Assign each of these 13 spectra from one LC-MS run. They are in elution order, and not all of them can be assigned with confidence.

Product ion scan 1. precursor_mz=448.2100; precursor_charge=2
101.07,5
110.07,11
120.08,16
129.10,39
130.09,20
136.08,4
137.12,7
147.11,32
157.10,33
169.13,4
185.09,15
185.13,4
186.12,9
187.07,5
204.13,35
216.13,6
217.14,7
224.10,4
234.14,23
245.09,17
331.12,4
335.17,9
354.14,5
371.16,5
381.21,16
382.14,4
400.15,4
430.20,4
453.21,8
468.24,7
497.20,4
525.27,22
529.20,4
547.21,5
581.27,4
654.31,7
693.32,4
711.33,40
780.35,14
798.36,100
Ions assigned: imm(F) at 120.08, y1-H2O at 129.10, y1-NH3 at 130.09, y1 at 147.11, a2 at 157.10, b2 at 185.09, internal GE at 187.07, y2-H2O at 216.13, b3-H2O at 224.10, y2 at 234.14, internal SGEG at 331.12, b4 at 371.16, y3 at 381.21, y4 at 468.24, b6-H2O at 497.20, y5 at 525.27, y6 at 654.31, y7-H2O at 693.32, y7 at 711.33, y8-H2O at 780.35, y8 at 798.36
Matches:
1) PSGEGSFSK (99%)
Cleavages seen: 8 of 8

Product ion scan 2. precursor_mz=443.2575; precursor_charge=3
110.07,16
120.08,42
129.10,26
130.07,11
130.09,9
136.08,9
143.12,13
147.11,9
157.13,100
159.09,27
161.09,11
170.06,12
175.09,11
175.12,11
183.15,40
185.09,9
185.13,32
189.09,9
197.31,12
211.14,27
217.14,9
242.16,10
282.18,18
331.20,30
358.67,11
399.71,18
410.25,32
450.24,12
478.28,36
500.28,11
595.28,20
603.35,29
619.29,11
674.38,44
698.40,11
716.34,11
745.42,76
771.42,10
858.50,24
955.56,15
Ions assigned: y1-H2O at 129.10, y1-NH3 at 130.09, y1 at 147.11, a2 at 157.13, internal TS-CO at 161.09, internal PL-CO at 183.15, internal SP at 185.09, b2 at 185.13, internal TS at 189.09, internal PL at 211.14, internal PLA at 282.18, y3 at 331.20, y10^2 at 478.28, y6 at 603.35, y7 at 674.38, y8 at 745.42, y9 at 858.50, y10 at 955.56
Matches:
1) AITSPLAAGSKPSK (99%)
Cleavages seen: 8 of 13

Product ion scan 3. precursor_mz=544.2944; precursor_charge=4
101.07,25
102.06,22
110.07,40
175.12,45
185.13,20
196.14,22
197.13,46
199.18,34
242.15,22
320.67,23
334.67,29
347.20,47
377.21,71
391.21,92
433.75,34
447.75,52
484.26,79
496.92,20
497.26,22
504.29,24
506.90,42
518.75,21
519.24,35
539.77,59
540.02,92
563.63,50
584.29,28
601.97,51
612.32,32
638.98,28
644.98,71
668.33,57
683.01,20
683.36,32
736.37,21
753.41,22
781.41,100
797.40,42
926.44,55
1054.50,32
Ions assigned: imm(Q) at 101.07, imm(E) at 102.06, imm(H) at 110.07, y1 at 175.12, internal LQ at 242.15, y3 at 347.20, b6^2 at 391.21, b7^2 at 447.75, y4 at 484.26, b8^2 at 504.29, y9-H2O^2 at 518.75, y9-NH3^2 at 519.24, y10^2 at 584.29, y5 at 612.32, internal PYRNH at 668.33, y6 at 683.36, a6 at 753.41, b6 at 781.41, y7 at 797.40, y8 at 926.44, y9 at 1054.50
Matches:
1) LPYRNHIILQENAQHATR (99%)
Cleavages seen: 11 of 17

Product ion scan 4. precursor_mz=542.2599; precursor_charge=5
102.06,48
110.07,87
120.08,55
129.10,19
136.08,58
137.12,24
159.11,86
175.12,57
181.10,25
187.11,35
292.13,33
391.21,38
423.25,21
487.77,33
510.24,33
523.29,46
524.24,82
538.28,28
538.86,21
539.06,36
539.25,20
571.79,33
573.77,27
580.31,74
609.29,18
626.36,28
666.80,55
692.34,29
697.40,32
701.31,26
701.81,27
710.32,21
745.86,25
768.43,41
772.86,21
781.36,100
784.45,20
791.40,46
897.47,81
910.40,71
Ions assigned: imm(E) at 102.06, imm(H) at 110.07, imm(F) at 120.08, y1 at 175.12, b3 at 391.21, y6^2 at 423.25, y7^2 at 487.77, internal SFFQ at 510.24, y8^2 at 523.29, b8^2 at 524.24, b4 at 538.28, parent-NH3^5 at 538.86, parent-NH3^5+i at 539.06, y9-NH3^2 at 571.79, b9^2 at 573.77, y9^2 at 580.31, b10^2 at 609.29, b11^2 at 666.80, b12-H2O^2 at 701.31, b12-H2O^2+i at 701.81, b12^2 at 710.32, y12^2 at 745.86, y13-NH3^2 at 772.86, b6 at 781.36, b7 at 910.40
Matches:
1) RSFFQDEHVADSENAENRPFRR (99%)
Cleavages seen: 14 of 21

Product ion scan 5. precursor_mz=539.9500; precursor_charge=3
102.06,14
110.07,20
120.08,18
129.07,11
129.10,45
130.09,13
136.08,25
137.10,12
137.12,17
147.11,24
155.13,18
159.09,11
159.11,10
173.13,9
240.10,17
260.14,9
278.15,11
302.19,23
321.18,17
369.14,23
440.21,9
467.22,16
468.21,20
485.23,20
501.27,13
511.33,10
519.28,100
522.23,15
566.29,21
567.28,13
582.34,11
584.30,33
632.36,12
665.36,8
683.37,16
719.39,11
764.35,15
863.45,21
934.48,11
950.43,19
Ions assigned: imm(E) at 102.06, internal AG at 129.07, y1-H2O at 129.10, y1-NH3 at 130.09, y1 at 147.11, b2-NH3 at 240.10, y5^2 at 260.14, y3 at 321.18, b3-NH3 at 369.14, b4-H2O at 467.22, b4-NH3 at 468.21, b4 at 485.23, y5-H2O at 501.27, y5 at 519.28, b5-H2O at 566.29, b5-NH3 at 567.28, b5 at 584.30, y6 at 632.36, b6-H2O at 665.36, b6 at 683.37, y7 at 719.39, y9 at 863.45, y10 at 934.48
Matches:
1) QQEVVVAGSSLPTSSK picked at isotope +1 (90%)
Cleavages seen: 9 of 15

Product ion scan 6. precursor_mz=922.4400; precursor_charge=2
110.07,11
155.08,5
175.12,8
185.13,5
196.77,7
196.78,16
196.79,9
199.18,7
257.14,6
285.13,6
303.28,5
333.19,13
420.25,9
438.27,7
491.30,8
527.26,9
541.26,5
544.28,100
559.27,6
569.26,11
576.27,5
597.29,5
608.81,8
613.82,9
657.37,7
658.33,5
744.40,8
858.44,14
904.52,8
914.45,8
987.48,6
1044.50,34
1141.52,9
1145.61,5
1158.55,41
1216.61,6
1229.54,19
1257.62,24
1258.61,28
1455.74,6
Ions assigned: b2-H2O at 155.08, y1 at 175.12, y3 at 333.19, y5-NH3 at 527.26, y5 at 544.28, b6-H2O at 569.26, y6 at 657.37, y7 at 744.40, y8 at 858.44, y9 at 987.48, y10 at 1044.50, y11-NH3 at 1141.52, y11 at 1158.55, y12 at 1257.62, y12+i at 1258.61
Matches:
1) ATEN(+0.98)GLVNGENSIPNGTR (99%)
Cleavages seen: 10 of 17

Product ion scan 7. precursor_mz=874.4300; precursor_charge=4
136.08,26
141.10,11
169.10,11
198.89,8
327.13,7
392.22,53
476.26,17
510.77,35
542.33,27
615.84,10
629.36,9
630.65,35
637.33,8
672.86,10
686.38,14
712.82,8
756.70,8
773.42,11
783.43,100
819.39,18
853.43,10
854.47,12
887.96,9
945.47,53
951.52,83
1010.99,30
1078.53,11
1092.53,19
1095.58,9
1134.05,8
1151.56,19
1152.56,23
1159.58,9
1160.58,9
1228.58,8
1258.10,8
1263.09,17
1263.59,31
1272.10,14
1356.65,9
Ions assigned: imm(Y) at 136.08, internal PA-CO at 141.10, internal PA at 169.10, y8^2 at 392.22, y10^2 at 476.26, b9^2 at 510.77, y5 at 542.33, b11^2 at 615.84, y6 at 629.36, b17^3 at 630.65, b12^2 at 672.86, y7 at 686.38, y8 at 783.43, b22^3 at 819.39, y9 at 854.47, b16^2 at 887.96, b17^2 at 945.47, y10 at 951.52, b18^2 at 1010.99, b19^2 at 1092.53, y12 at 1095.58, b20-H2O^2 at 1134.05, b22^2 at 1228.58, b23-H2O^2 at 1263.09, b23-NH3^2 at 1263.59, b23^2 at 1272.10
Matches:
1) RSRPEAVSHPLNTVTEDMYTNGSPAPGSPAQVK picked at isotope +1 (65%)
2) RSRPEAVSHPLNTVTEDMYTN(+0.98)GSPAPGSPAQVK (25%)

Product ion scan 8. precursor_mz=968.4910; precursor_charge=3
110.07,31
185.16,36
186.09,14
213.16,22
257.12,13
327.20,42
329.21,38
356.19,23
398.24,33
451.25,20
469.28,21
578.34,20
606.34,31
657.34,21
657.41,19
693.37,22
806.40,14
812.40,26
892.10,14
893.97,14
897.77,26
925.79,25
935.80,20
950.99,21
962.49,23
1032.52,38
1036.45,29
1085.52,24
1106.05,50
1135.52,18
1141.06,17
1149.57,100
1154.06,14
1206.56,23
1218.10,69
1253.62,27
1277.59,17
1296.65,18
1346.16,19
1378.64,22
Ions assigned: imm(H) at 110.07, a2 at 185.16, internal NA at 186.09, b2 at 213.16, internal NAA at 257.12, b3 at 327.20, y5^2 at 329.21, b4 at 398.24, y7^2 at 451.25, b5 at 469.28, a6 at 578.34, b6 at 606.34, y11^2 at 657.34, y5 at 657.41, b7 at 693.37, y16^2 at 893.97, y24^3 at 897.77, y17^2 at 950.99, parent-H2O^3 at 962.49, y18^2 at 1032.52, y9-H2O at 1085.52, y19^2 at 1106.05, y20-NH3^2 at 1141.06, y20^2 at 1149.57, y21^2 at 1218.10, y22^2 at 1253.62, y11-NH3 at 1296.65, y24^2 at 1346.16
Matches:
1) VINAAHSFYNGTTTLPISDEDRTPRK (90%)
Cleavages seen: 12 of 25

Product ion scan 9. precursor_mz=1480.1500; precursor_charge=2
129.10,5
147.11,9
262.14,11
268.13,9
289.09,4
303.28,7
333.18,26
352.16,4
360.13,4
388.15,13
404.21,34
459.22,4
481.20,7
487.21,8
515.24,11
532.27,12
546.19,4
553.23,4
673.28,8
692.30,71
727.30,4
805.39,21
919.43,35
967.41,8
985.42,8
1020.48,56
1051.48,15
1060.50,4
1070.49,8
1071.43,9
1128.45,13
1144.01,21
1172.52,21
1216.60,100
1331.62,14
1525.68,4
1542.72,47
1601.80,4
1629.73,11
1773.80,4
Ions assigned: y1-H2O at 129.10, y1 at 147.11, y2 at 262.14, internal C(+57.02)Q at 289.09, y3 at 333.18, internal C(+57.02)QA at 360.13, b4 at 388.15, y4 at 404.21, a5 at 459.22, b5 at 487.21, y5-NH3 at 515.24, y5 at 532.27, b7 at 673.28, y6 at 692.30, y7 at 805.39, y8 at 919.43, b11-H2O at 967.41, b11 at 985.42, y9 at 1020.48, y24^2 at 1144.01, y25^2 at 1172.52, y11 at 1216.60, y12 at 1331.62, y14-NH3 at 1525.68, y14 at 1542.72, y17 at 1773.80
Matches:
1) SDQGVEGPGGTGGSGSSPNDPVTNIC(+57.02)QAADK (99%)
Cleavages seen: 18 of 30

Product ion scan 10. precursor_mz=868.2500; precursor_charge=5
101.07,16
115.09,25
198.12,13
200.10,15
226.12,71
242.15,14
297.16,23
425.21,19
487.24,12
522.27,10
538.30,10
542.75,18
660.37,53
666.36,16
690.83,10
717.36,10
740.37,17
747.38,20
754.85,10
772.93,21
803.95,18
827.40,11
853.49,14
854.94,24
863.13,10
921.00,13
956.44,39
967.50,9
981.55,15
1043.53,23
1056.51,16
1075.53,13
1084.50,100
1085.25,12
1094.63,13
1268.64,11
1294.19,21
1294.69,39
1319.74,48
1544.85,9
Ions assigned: imm(Q) at 101.07, internal QP-CO at 198.12, internal QA at 200.10, internal QP at 226.12, internal QL at 242.15, internal PQA at 297.16, internal QPQA at 425.21, internal PAQPQ at 522.27, internal PQAQL at 538.30, b10^2 at 542.75, y11^2 at 660.37, internal PQAQLQ at 666.36, b13^2 at 690.83, b7 at 740.37, b14^2 at 754.85, y13^2 at 772.93, b8 at 827.40, y7 at 853.49, y23^3 at 863.13, y16^2 at 921.00, b9 at 956.44, y8 at 981.55, a10 at 1056.51, b10 at 1084.50, y9 at 1094.63, y23^2 at 1294.19, y23^2+i at 1294.69, y11 at 1319.74, y13 at 1544.85
Matches:
1) SPVRGQDSEQPQAQLQPEAQLHAPAQPQPQLQLQLQSHK picked at isotope +1 (90%)
Cleavages seen: 13 of 38

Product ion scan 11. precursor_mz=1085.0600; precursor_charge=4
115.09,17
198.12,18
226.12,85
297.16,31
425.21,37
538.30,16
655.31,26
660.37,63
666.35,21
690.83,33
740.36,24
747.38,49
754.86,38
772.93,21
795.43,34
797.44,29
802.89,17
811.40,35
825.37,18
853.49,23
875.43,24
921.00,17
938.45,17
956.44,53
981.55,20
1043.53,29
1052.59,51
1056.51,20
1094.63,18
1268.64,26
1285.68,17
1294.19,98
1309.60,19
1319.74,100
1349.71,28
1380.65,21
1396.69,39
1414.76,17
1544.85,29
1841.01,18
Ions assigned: internal QP-CO at 198.12, internal QP at 226.12, internal PQA at 297.16, internal QPQA at 425.21, internal PQAQL at 538.30, b12^2 at 655.31, y11^2 at 660.37, internal PQAQLQ at 666.35, b13^2 at 690.83, b14^2 at 754.86, y13^2 at 772.93, b15-NH3^2 at 802.89, b15^2 at 811.40, y7 at 853.49, b16^2 at 875.43, y16^2 at 921.00, b9 at 956.44, y8 at 981.55, y9 at 1094.63, y23-NH3^2 at 1285.68, y23^2 at 1294.19, b12 at 1309.60, y11 at 1319.74, y24-NH3^2 at 1349.71, b13 at 1380.65, b26^2 at 1396.69, y25^2 at 1414.76, y13 at 1544.85, y16 at 1841.01
Matches:
1) SPVRGQDSEQPQAQLQPEAQLHAPAQPQPQLQLQLQSHK picked at isotope +1 (90%)
Cleavages seen: 12 of 38

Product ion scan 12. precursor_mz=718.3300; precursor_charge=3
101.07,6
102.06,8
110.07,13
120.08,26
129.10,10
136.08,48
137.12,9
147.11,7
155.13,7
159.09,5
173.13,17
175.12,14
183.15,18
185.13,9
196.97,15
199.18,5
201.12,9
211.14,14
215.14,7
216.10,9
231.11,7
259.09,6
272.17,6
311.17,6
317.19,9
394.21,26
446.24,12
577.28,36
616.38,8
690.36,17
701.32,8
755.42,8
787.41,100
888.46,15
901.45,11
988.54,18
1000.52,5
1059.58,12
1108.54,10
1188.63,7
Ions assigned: a2 at 101.07, imm(E) at 102.06, imm(Y) at 136.08, internal SL-CO at 173.13, y1 at 175.12, internal PL-CO at 183.15, internal SL at 201.12, internal PL at 211.14, b3 at 216.10, internal EE at 259.09, b4-H2O at 311.17, y3 at 317.19, y7^2 at 394.21, y4 at 446.24, y5 at 577.28, y6 at 690.36, y7 at 787.41, y8 at 888.46, y10 at 1108.54
Matches:
1) GASLEEVN(+0.98)DEGYTPLMEAAR (65%)
2) GASLEEVNDEGYTPLMEAAR picked at isotope +1 (25%)
A deamidated peptide is hard to tell from a heavier isotope of the unmodified one.

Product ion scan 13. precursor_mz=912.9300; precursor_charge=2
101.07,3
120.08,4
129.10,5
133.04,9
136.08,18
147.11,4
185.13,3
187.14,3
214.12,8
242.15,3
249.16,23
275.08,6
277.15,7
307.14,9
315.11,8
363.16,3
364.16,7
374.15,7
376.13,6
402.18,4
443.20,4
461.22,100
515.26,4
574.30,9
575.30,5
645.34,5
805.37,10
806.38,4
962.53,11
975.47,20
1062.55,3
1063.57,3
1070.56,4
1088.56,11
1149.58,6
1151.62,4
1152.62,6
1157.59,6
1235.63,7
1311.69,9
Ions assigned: imm(Q) at 101.07, imm(F) at 120.08, y1-H2O at 129.10, imm(C(cam)) at 133.04, y1 at 147.11, internal AL at 185.13, b2 at 214.12, internal NC(+57.02) at 275.08, y2 at 307.14, internal PGC(+57.02) at 315.11, y3 at 364.16, b3 at 374.15, internal C(+57.02)SQ at 376.13, internal GLC(+57.02)A at 402.18, y4-H2O at 443.20, y4 at 461.22, y5 at 574.30, y6 at 645.34, y7 at 805.37, y9 at 975.47, y10 at 1088.56, y11 at 1235.63
Matches:
1) VNC(+57.02)SQFLGLC(+57.02)ALPGC(+57.02)K picked at isotope +1 (80%)
2) VNC(+57.02)SQ(+0.98)FLGLC(+57.02)ALPGC(+57.02)K (10%)
A deamidated peptide is hard to tell from a heavier isotope of the unmodified one.

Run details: The sample was obtained from Homo sapiens. Experimental condition: strain: HEK293; material: cells; extract: total proteome; method: SILAC labelling; fraction: 09. Proteins were proteolysed with trypsin. Peptides were fragmented with HCD.